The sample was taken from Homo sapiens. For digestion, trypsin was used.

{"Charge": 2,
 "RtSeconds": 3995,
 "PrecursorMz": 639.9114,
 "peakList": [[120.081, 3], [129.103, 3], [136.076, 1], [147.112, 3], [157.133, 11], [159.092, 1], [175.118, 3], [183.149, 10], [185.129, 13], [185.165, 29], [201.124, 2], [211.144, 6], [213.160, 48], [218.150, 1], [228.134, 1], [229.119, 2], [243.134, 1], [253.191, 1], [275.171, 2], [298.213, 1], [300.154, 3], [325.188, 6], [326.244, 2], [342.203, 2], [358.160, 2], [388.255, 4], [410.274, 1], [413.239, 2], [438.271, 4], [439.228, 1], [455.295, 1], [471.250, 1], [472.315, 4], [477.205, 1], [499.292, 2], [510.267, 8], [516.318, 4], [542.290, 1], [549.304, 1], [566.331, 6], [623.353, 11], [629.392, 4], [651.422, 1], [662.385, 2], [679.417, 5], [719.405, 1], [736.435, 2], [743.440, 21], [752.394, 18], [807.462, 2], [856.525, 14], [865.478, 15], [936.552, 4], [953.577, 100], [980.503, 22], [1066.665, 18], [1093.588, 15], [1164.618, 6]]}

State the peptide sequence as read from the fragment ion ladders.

Converting the precursor at m/z 639.9114 (2+) to neutral mass gives 1277.808 Da.

y-ion series, C-terminus onward, starting at 19.018 (water plus a proton):
y1 147.112: +128.094 = K
y2 218.150: +71.038 = A
y3 275.171: +57.021 = G
y4 388.255: +113.084 = L/I
y5 516.318: +128.063 = Q
y6 629.392: +113.074 = L/I
y7 743.440: +114.048 = N
y8 856.525: +113.085 = L/I
y9 953.577: +97.052 = P
y10 1066.665: +113.088 = L/I
Last y ion to whole peptide (MH+): 212.15 = perhaps L/I + V (order unknown)

With a proton (1.007) as the starting point, the b ladder from the N-terminus reads:
b2 213.160: +212.153 = perhaps L/I + V (order unknown)
b3 326.244: +113.084 = L/I

Result: [212.153 Da]LPLNLQLGAK, incomplete where a mass is shown. Each L may be isoleucine.

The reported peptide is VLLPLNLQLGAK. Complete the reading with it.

VL accounts for the 212.153 gap (calc. 212.152).
Whole peptide: calculated 1277.807 Da, measured 1277.808.

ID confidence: 99%
Peaks accounted for: y1-H2O 129.103, y1 147.112, int(LP-CO) 183.149, a2 185.165, y2-NH3 201.124, int(LP) 211.144, b2 213.160, y2 218.150, int(LN) 228.134, y3 275.171, int(PLN) 325.188, b3 326.244, y4 388.255, int(LPLN) 438.271, y5-NH3 499.292, y5 516.318, int(PLNLQ) 566.331, y6 629.392, int(PLNLQL) 679.417, y7 743.440, y8 856.525, y9-NH3 936.552, y9 953.577, y10 1066.665
Another precursor seems to contribute: LALDIEIATYR (2+, m/z 639.36): y1 175.118, b2 185.129, b3 298.213, b4 413.239, y3 439.228, y4 510.267, y5 623.353, y6 752.394, y7 865.478, y8 980.503, y9 1093.588, y10 1164.618